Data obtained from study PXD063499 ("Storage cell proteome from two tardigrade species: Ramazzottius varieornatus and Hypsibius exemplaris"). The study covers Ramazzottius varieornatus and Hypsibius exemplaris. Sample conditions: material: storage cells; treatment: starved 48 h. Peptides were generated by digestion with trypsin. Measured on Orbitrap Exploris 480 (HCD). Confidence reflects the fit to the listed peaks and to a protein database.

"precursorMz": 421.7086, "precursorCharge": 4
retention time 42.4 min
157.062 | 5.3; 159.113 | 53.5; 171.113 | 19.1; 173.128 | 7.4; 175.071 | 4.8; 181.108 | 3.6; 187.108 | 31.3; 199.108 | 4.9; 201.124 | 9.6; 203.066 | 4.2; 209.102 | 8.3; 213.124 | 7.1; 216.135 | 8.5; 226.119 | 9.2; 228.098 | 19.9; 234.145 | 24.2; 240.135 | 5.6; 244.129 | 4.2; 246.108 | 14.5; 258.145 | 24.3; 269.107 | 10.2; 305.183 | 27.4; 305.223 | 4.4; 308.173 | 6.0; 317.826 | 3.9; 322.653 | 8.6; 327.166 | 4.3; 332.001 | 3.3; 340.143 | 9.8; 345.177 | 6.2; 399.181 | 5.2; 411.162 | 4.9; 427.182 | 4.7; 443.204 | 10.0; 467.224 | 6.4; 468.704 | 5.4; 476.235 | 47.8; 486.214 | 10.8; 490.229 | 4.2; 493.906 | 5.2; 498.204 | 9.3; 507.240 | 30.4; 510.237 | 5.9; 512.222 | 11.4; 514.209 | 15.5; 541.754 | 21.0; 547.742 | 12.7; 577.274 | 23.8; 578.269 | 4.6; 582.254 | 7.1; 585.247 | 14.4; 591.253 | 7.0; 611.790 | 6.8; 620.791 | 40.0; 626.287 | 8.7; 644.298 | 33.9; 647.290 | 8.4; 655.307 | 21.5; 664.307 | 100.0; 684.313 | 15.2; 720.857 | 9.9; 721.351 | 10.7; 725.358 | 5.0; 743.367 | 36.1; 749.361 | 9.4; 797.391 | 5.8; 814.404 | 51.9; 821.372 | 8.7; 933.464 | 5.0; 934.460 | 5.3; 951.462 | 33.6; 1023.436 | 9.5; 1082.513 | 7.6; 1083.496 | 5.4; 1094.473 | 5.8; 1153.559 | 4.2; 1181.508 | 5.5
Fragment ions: {"664.307": "y13++", "159.113": "a2+", "814.404": "y8+", "476.235": "y9++", "620.791": "y12++", "743.367": "y7+", "644.298": "y6+", "951.462": "y9+", "187.108": "b2+", "507.240": "y5+", "305.183": "y3+", "258.145": "int. SGL", "234.145": "y2+", "577.274": "y11++", "655.307": "y13-H2O++", "541.754": "y10++", "228.098": "int. SSA-H2O", "171.113": "int. GL", "246.108": "int. SSA", "269.107": "int. MH", "443.204": "y13+++", "720.857": "y14++", "340.143": "int. AMH", "201.124": "int. LS", "749.361": "y15++", "226.119": "b3-H2O+", "626.287": "y6-H2O+", "322.653": "y6++", "216.135": "a3+", "209.102": "int. HA", "1082.513": "y10+", "173.128": "int. LS-CO", "611.790": "y12-H2O++", "467.224": "y9-H2O++", "345.177": "int. SGLS", "308.173": "int. HAV", "240.135": "int. SGL-H2O", "934.460": "y9-H2O+ iso1", "157.062": "int. SS-H2O", "933.464": "y9-H2O+", "725.358": "y7-H2O+", "411.162": "int. HSDA", "175.071": "int. SS", "203.066": "int. SD", "244.129": "b3+", "317.826": "y9+++", "181.108": "int. HA-CO"}
Top hit: VSGLSSAMHAVHSDASK
Estimated confidence: near certain
Chemical formula: C69H114N22O25S
Theoretical neutral mass: 1682.8046 Da
Precursor error: +0.4 ppm
Share of listed intensity explained: 79%
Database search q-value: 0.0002
Protein: Calponin-homology (CH) domain-containing protein (RvY_05566-1, A0A1D1UVH0)
Precursor neutral mass: 1682.805 Da